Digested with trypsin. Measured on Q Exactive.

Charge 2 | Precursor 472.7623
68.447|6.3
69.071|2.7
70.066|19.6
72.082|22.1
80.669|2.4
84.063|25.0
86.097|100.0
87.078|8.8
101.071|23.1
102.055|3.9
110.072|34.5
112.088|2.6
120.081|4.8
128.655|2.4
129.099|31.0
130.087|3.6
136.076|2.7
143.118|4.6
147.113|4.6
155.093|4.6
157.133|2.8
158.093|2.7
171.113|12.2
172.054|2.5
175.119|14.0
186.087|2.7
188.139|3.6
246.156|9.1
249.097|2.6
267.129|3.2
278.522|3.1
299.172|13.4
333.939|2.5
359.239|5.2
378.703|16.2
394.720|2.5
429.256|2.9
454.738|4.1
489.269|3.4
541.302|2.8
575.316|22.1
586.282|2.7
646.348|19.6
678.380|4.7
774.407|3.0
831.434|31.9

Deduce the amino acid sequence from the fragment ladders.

The 2+ precursor at m/z 472.7623 corresponds to a neutral mass of 943.510 Da.

y series, read from the C-terminus, beginning at water plus a proton (19.018):
y1 175.119: +156.101 = R
y2 246.156: +71.037 = A
y3 359.239: +113.083 = L/I
y5 575.316: +216.077 = a gap consistent with D + T, or E + S
y6 646.348: +71.032 = A
y7 774.407: +128.059 = Q
y8 831.434: +57.027 = G
From the last y ion to the whole peptide (MH+): 113.08 = L/I

From the N-terminus, the b series, with one proton (1.007) as its origin:
b2 171.113: +170.106 = a gap consistent with A + V, or G + L/I
b3 299.172: +128.059 = Q
b(n) 586.282: +287.110 = a gap consistent with T + W
From the last b ion to the whole peptide (MH+ - H2O): 340.22 = a gap of unknown composition

These steps get as far as LGQA<216.077>LAR, leaving the gaps open. L is written for L/I.

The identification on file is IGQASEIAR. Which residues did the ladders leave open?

216.077: SE, 216.075 by calculation
The peptide's calculated mass is 943.509 Da.

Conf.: 99%
Ion assignments:
- L/I immonium, 86.097
- y8, 831.434
- Q immonium, 101.071
- y5, 575.316
- y6, 646.348
- y7-18^2, 378.703
- y1, 175.119
- b3, 299.172
- b2, 171.113
- y2, 246.156
- y3, 359.239
- a2, 143.118
- E immonium, 102.055
- y7, 774.407
- y1-17, 158.093
- int. GQ, 186.087
- b6, 586.282
- R-17 immonium, 112.088